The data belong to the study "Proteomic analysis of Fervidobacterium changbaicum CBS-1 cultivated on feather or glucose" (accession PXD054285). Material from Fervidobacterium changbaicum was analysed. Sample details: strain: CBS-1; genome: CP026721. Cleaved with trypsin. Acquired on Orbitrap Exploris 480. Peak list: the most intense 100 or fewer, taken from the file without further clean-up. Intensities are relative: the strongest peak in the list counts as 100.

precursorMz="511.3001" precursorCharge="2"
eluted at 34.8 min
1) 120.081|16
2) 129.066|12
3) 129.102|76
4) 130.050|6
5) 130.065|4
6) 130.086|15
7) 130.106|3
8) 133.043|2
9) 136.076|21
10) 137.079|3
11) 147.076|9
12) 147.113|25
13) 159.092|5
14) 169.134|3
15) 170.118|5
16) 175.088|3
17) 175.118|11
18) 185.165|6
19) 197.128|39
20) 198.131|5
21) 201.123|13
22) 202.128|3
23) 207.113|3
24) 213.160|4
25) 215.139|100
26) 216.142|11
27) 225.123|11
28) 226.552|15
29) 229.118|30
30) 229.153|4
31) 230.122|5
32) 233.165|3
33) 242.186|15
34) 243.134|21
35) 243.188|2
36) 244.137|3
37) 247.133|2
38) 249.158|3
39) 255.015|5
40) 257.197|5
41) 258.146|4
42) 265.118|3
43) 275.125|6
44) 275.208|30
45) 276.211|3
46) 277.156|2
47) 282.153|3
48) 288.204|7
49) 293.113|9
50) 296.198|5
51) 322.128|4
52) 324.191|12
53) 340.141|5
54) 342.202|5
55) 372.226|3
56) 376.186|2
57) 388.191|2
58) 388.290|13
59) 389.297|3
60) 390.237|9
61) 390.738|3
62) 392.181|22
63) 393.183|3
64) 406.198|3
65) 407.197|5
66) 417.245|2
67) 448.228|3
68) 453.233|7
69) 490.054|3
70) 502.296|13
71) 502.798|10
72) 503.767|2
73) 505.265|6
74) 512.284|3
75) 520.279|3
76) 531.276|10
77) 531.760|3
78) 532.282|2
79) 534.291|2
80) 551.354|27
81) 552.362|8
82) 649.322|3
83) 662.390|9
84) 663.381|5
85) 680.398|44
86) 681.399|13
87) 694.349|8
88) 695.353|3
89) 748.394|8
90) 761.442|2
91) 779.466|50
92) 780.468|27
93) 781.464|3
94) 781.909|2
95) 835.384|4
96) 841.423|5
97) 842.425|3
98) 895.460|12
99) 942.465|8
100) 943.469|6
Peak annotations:
y1 147.113
y2 275.208
y3 388.290
y4 551.354
y5 680.398
y6 779.466
y6++ 390.237
b2 243.134
b3 342.202
y1-H2O 129.102
y1-NH3 130.086
y2-H2O 257.197
y5-H2O 662.390
b2-H2O 225.123
b3-H2O 324.191
b4-H2O 453.233
a2 215.139
precursor-H2O++ 502.296
int(IV-CO) 185.165
int(VE-CO) 201.123
int(IV) 213.160
int(VE) 229.118
int(LK) 242.186
int(YL-CO) 249.158
int(EY-CO) 265.118
int(YL) 277.156
int(EY) 293.113
int(VEY) 392.181
int(EYL) 406.198
int(IVEY) 505.265
int(EYLK) 534.291
immonium Y 136.076
immonium Y M+1 137.079
int(VE-CO) M+1 202.128
a2 M+1 216.142
int(VE) M+1 230.122
int(LK) M+1 243.188
b2 M+1 244.137
y2 M+1 276.211
y3 M+1 389.297
y6++ M+1 390.738
int(VEY) M+1 393.183
precursor-H2O++ M+1 502.798
y4 M+1 552.362
y5 M+1 681.399
y6 M+1 780.468
Peptide: EIVEYLKK
Reliability: almost certain
Other possibilities: none close
PTMs: none | Monoisotopic mass: 1020.5855 Da | Precursor mass error: +0.1 ppm | Protein's organism: Fervidobacterium changbaicum | Observed mass: 1020.586 Da | Residues whose order the peaks leave open: E1-I2